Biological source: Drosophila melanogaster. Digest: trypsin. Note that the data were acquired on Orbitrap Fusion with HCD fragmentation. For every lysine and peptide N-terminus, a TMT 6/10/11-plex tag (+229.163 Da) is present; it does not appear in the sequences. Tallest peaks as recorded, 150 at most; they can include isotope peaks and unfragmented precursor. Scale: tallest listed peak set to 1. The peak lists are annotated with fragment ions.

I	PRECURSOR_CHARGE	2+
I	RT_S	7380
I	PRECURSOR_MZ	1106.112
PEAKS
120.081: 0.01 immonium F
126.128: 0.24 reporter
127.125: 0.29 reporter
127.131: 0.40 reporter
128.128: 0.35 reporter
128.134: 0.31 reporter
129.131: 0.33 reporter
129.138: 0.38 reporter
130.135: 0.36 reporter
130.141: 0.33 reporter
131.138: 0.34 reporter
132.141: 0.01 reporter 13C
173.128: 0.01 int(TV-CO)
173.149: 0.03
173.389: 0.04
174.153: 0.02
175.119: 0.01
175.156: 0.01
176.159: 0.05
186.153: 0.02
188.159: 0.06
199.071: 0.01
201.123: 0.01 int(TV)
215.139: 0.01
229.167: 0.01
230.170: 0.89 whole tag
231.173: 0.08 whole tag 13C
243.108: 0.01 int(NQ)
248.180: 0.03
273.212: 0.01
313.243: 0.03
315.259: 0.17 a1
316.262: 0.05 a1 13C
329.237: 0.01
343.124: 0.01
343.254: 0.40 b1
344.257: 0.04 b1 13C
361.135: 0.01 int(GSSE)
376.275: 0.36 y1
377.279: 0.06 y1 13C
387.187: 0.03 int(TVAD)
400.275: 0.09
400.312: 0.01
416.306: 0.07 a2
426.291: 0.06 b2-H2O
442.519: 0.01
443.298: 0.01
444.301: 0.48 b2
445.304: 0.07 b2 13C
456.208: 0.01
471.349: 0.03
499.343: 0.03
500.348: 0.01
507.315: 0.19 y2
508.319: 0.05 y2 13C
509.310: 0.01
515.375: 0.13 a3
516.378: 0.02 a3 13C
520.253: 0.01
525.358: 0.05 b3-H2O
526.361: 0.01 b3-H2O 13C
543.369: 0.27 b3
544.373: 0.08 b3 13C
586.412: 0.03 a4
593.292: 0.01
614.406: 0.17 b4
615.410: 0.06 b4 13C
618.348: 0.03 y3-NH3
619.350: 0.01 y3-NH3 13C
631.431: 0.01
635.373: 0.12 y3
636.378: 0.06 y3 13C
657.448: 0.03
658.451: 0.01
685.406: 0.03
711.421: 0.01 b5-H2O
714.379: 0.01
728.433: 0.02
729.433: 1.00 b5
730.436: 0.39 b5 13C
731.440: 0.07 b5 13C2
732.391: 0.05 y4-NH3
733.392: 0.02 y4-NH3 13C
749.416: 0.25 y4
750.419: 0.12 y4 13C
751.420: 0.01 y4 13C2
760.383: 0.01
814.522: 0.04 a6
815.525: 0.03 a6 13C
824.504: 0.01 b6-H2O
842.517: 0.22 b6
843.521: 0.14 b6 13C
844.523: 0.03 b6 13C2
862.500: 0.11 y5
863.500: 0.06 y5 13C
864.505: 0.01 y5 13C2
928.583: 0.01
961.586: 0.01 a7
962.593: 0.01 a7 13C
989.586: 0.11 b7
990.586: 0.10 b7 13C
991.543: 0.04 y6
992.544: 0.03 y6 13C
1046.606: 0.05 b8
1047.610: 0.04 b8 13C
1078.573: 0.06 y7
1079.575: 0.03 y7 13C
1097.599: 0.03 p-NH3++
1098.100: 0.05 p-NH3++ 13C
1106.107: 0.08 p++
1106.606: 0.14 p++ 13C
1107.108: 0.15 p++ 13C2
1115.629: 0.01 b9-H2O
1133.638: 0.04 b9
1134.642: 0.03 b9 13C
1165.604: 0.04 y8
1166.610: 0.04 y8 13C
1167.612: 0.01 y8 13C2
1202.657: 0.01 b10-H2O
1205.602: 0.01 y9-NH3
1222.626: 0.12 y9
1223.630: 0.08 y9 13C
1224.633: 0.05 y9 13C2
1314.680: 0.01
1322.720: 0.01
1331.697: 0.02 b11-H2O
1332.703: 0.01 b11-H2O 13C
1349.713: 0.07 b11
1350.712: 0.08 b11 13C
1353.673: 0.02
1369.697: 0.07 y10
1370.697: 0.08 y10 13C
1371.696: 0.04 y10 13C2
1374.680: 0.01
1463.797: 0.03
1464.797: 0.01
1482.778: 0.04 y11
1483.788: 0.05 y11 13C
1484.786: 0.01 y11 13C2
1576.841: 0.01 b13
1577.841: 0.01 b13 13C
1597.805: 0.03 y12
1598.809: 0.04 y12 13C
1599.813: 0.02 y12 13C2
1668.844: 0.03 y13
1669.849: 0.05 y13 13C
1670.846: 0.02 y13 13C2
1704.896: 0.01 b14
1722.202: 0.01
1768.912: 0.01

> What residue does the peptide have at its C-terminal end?
Residue: lysine (K).

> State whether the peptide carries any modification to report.
No.

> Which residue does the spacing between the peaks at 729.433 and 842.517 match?
Subtraction gives 113.084, which matches the residue mass of leucine or isoleucine (L/I) (113.084).

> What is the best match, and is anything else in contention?
LTVADIFGSSEINQMK (confidence 0.99)